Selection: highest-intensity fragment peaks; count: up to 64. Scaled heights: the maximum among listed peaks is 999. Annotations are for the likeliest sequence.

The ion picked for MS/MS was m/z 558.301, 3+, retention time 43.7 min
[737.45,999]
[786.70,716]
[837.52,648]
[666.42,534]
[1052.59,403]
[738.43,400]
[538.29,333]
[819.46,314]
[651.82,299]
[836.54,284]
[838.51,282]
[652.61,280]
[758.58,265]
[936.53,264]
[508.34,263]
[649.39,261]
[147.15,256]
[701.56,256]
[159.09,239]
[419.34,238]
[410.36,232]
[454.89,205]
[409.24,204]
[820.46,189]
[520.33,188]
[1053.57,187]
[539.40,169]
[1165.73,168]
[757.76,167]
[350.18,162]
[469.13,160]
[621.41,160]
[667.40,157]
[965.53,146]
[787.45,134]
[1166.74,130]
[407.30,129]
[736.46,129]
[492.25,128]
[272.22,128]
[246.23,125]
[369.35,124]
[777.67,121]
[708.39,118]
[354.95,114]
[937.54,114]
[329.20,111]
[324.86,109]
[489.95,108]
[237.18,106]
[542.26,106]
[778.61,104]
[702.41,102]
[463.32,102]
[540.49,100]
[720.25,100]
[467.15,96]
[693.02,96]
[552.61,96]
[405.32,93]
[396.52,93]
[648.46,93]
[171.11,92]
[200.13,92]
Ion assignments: {"147.15": "y1", "159.09": "b2", "246.23": "y2", "272.22": "b3", "354.95": "b7++", "369.35": "y6++", "409.24": "y3", "469.13": "b9++", "508.34": "b5", "520.33": "y4-H2O", "538.29": "y4", "552.61": "precursor-H2O+++", "621.41": "b6", "649.39": "y5-NH3", "651.82": "y11++", "666.42": "y5", "667.40": "y5 M+1", "701.56": "y12++", "708.39": "b7", "737.45": "y6", "738.43": "y6 M+1", "786.70": "y14++", "819.46": "b8-H2O or y7-NH3", "836.54": "y7", "837.52": "b8", "838.51": "b8 M+1", "936.53": "b9", "937.54": "b9 M+1", "965.53": "y8", "1052.59": "y9", "1053.57": "y9 M+1", "1165.73": "y10", "1166.74": "y10 M+1"}
Assignment: TGLVHISEVAQEYVK [near certain, 99%]
Formula: C75H121N19O24
Intensity explained: 68%
Bond coverage: 14 of 14
Protein: RNA binding S1 domain protein (Ccel_3080, B8I046)
Taxon: Ruminiclostridium cellulolyticum
Precursor neutral mass: 1671.881 Da

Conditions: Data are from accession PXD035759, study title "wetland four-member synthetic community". Proteolysis: trypsin. The fragmentation method was HCD, and the measurements were made on LTQ Orbitrap Elite. Fragment masses are of low resolution, good to about 0.5 m/z.